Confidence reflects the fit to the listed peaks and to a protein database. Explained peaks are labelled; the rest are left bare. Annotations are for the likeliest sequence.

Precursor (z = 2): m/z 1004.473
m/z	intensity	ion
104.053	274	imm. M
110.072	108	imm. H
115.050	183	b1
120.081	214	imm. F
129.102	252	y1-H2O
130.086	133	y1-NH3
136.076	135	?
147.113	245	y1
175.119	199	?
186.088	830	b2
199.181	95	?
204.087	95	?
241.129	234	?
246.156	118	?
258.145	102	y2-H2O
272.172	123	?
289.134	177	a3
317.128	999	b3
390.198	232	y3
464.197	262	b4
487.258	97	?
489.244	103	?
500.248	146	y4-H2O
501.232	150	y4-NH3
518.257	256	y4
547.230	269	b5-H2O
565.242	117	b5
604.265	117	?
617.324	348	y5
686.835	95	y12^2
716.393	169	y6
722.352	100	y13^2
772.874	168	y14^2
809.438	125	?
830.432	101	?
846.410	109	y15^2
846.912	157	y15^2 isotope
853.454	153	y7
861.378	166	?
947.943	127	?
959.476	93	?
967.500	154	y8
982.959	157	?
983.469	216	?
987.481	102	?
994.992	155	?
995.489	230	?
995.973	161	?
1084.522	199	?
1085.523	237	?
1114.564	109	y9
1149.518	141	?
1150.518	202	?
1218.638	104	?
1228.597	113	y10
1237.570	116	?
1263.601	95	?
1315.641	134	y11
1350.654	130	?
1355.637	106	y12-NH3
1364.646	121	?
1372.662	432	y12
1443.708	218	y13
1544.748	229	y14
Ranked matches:
- [+43.0058]-AAMFTAGSNFNHVVQNEK, 99%
Mods: carbamylation on the N-terminus; Elemental formula: C86H130N26O28S; Calculated monoisotopic mass: 2006.9269 Da; Explained intensity: 64%; Source protein: Protein-S-isoprenylcysteine O-methyltransferase (ICMT, O60725); Protein positions: 176-193; Taxon: Homo sapiens; Measured neutral mass: 2006.931 Da; Stretches of unproven order: N16-E17

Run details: Species of origin: Homo sapiens. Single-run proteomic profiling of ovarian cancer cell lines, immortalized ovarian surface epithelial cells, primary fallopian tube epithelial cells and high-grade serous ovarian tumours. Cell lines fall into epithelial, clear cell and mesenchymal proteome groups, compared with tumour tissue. Conditions of this sample: material: cell line; strain: SNU119. Digestion of the proteins employed trypsin. The data were collected using HCD fragmentation.